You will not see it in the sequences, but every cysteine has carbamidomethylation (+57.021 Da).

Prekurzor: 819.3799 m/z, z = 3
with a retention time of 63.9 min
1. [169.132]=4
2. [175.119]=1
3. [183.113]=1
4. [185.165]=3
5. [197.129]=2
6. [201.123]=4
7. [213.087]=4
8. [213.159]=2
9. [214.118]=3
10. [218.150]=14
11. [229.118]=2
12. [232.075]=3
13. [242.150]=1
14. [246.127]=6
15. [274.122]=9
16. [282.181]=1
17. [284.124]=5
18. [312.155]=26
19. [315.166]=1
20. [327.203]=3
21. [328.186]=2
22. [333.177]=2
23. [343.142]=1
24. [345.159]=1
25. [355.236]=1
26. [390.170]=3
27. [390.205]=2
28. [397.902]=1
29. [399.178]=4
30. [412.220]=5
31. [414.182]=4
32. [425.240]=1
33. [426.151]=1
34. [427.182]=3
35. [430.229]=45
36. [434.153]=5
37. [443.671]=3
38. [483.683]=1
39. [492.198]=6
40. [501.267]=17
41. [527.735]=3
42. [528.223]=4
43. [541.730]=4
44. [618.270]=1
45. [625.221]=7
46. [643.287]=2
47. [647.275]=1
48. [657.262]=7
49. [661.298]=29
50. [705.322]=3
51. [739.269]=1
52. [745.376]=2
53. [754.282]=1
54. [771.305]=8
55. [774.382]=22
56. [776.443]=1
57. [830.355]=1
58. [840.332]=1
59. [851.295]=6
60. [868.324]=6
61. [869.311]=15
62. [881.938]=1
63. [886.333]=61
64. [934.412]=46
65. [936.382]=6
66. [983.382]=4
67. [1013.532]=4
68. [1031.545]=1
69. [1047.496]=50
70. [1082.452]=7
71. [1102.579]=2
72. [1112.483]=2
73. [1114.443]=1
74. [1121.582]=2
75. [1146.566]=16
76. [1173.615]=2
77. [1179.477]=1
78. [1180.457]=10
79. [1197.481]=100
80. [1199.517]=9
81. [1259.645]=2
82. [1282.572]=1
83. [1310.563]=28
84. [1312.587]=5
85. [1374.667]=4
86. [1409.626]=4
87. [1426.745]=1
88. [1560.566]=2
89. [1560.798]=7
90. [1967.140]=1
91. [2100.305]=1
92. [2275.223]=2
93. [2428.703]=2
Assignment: FNHEENDPVDIVLCICAPDAK (secure, 99%)
Molecular formula: C105H162N28O36S2
Mass error: +1.3 ppm
Intensity explained: 86%
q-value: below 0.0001
Neutral mass: 2455.118 Da
Order taken from the database: F1-H3, A20-K21
Fragment matches:
- 169.132: internal-PV-CO
- 185.165: internal-IV-CO
- 197.129: internal-PV
- 201.123: y2-NH3
- 213.087: internal-DP
- 213.159: internal-IV
- 218.150: y2
- 229.118: internal-DI
- 232.075: internal-CA
- 246.127: internal-LC-CO
- 274.122: internal-LC
- 284.124: internal-APD
- 312.155: internal-DPV
- 315.166: y3-H2O
- 328.186: internal-VDI
- 333.177: y3
- 345.159: internal-ICA
- 399.178: b3
- 412.220: y4-H2O
- 425.240: internal-PVDI
- 427.182: internal-DPVD
- 430.229: y4
- 434.153: internal-CIC
- 443.671: b7^2
- 483.683: b8-NH3^2
- 492.198: b8^2
- 501.267: y5
- 528.223: b4
- 541.730: b9^2
- 643.287: y6-H2O
- 647.275: b11-NH3^2
- 657.262: b5
- 661.298: y6
- 705.322: b12^2
- 754.282: b6-NH3
- 771.305: b6
- 774.382: y7
- 868.324: b7-H2O
- 869.311: b7-NH3
- 886.333: b7
- 934.412: y8
- 983.382: b8
- 1047.496: y9
- 1082.452: b9
- 1146.566: y10
- 1179.477: b10-H2O
- 1180.457: b10-NH3
- 1197.481: b10
- 1259.645: y11
- 1282.572: a11
- 1310.563: b11
- 1374.667: y12
- 1409.626: b12

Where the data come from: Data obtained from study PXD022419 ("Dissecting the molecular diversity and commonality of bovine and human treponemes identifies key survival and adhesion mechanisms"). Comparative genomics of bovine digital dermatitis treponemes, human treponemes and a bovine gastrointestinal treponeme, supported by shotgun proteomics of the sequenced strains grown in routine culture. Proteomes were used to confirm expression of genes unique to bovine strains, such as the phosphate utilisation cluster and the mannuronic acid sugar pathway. Recorded for this sample: organism: Treponema phagedenis; material: cell pellet. The proteins had been digested by trypsin. The instrument used was Q Exactive.